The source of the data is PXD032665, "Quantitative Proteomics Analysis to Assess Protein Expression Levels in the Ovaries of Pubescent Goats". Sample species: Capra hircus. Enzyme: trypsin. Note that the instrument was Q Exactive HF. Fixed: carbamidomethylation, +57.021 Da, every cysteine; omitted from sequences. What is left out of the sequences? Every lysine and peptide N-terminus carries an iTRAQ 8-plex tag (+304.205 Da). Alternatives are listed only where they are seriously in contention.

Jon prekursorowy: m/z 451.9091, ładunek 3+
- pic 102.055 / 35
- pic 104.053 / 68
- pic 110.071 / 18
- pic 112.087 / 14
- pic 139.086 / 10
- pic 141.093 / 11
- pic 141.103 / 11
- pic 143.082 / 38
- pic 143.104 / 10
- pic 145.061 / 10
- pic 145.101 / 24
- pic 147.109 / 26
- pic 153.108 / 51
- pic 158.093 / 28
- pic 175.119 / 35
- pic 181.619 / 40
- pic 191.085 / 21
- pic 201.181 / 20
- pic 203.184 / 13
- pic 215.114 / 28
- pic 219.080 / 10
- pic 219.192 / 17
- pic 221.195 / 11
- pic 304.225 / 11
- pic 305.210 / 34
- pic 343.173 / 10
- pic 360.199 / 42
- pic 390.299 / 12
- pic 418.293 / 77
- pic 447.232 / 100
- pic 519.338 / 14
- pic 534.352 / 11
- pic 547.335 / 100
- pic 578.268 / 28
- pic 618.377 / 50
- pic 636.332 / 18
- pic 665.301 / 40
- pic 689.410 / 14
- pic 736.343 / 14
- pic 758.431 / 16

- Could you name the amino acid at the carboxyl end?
  Residue: arginine (R).

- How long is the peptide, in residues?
  11 residues long.

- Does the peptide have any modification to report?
  No reportable modification.

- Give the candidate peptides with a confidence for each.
  IEAASMSGAGR
How sure: secure, 99%

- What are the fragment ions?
  - imm. E, 102.06
- imm. M, 104.05
- imm. R-NH3, 112.09
- internal AA, 143.08
- internal SG, 145.06
- y1-NH3, 158.09
- y1, 175.12
- internal SM-CO, 191.09
- y2-NH3, 215.11
- internal SM, 219.08
- tag ion, 305.21
- y4-NH3, 343.17
- y4, 360.20
- a1, 390.30
- b1, 418.29
- y5, 447.23
- a2, 519.34
- b2, 547.34
- y6, 578.27
- b3, 618.38
- y7, 665.30
- b4, 689.41
- y8, 736.34
- b5-H2O, 758.43

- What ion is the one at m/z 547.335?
  m/z 547.335 is labelled b2, which refers to the first 2 residues (IE), charge 1+.